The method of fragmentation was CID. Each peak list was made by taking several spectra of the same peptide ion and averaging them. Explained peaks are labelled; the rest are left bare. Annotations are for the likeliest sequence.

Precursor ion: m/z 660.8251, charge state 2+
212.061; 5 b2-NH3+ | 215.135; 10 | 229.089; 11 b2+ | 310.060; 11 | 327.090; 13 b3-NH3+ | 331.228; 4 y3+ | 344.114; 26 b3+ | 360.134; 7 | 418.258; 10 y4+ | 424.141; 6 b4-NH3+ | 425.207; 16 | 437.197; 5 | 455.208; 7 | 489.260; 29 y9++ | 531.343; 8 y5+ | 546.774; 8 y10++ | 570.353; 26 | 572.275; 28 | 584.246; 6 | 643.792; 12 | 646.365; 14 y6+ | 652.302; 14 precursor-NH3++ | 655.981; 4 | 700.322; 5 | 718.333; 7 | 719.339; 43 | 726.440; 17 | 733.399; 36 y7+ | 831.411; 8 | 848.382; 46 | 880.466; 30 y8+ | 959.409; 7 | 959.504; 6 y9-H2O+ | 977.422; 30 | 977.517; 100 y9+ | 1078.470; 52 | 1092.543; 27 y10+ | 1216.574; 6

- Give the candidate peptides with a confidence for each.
  NNDPFSDLSAIK (prob. 99%)

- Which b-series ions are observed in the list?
  b2 and b3.